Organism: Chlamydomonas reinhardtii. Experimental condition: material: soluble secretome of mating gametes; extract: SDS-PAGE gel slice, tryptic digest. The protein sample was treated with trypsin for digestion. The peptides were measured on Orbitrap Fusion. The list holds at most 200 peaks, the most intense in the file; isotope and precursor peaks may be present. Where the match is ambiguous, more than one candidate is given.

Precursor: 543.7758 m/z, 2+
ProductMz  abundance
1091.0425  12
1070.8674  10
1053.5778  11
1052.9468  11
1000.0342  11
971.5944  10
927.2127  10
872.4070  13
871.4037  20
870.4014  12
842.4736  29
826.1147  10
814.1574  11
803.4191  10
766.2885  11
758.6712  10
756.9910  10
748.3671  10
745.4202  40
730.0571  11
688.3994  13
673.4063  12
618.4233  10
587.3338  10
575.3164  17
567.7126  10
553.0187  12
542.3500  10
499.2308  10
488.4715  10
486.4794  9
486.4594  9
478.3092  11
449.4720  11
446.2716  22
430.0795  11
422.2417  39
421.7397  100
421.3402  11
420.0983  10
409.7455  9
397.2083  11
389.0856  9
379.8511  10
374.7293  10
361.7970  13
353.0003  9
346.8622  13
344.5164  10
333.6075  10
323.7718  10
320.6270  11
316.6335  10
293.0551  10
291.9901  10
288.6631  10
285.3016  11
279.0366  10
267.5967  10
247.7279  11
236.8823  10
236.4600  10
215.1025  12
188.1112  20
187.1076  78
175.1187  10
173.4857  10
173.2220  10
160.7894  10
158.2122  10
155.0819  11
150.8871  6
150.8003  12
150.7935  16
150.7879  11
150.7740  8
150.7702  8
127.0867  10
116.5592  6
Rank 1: EDPGLELASR, 0.99
Theoretical neutral mass: 1085.5353 Da; Backbone bonds with an ion: 6 of 9; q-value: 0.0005; From protein: Uncharacterized protein (CHLRE_13g571000v5, A0A2K3CZM1); Organism: Chlamydomonas reinhardtii; Measured neutral mass: 1085.537 Da
Marked peaks: y1 = 175.1187; int. PGLE = 397.2083; y8^2+ = 421.7397; y8^2+ iso1 = 422.2417; y4 = 446.2716; y5 = 575.3164; y6 = 688.3994; y7 = 745.4202; y8 = 842.4736